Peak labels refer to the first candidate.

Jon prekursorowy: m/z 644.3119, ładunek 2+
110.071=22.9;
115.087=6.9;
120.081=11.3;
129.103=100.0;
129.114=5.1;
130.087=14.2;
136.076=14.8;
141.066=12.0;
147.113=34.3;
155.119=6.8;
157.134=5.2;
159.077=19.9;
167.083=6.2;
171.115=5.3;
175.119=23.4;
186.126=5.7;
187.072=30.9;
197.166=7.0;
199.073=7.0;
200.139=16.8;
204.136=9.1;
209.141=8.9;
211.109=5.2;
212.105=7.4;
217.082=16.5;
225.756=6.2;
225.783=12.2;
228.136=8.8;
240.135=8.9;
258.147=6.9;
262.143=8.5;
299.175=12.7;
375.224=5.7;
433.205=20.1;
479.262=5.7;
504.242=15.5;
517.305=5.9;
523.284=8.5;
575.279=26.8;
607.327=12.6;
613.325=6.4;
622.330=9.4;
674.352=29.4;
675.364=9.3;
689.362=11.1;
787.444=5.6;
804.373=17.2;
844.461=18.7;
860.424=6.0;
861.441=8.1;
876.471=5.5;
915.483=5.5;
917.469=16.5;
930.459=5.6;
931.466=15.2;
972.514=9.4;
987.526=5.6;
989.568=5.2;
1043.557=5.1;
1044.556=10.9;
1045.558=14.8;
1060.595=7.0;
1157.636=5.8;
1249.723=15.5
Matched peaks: 147.113 y(1), 204.136 y(2), 433.205 y(5), 504.242 y(6), 575.279 y(7), 674.352 y(8), 787.444 y(9), 844.461 y(10), 915.483 y(11), 972.514 y(12), 187.072 b(2), 129.103 y(1)-H2O, 130.087 y(1)-NH3, 186.126 y(2)-H2O, 159.077 a(2), 299.175 int(GAGI)
First choice: GEEGAGIVAAGGDGK
Confidence: 0.99
Other candidates: none in contention
Formula: C52H86N16O22
Backbone bonds with an ion: 11 of 14
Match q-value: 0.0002
Measured neutral mass: 1286.609 Da
Order not fixed by the main ion series: G1-E2, G11-D13

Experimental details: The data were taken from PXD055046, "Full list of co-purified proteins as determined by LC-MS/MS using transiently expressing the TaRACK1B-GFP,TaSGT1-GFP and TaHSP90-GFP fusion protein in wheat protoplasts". The sample was obtained from Triticum aestivum. Sample details: material: protoplasts; genotype: transient expression of TaSGT1-GFP; treatment: bait TaSGT1-GFP; time: 16 h after transfection; extract: immunoprecipitation eluate. Proteins were digested with trypsin. Fragmented by HCD.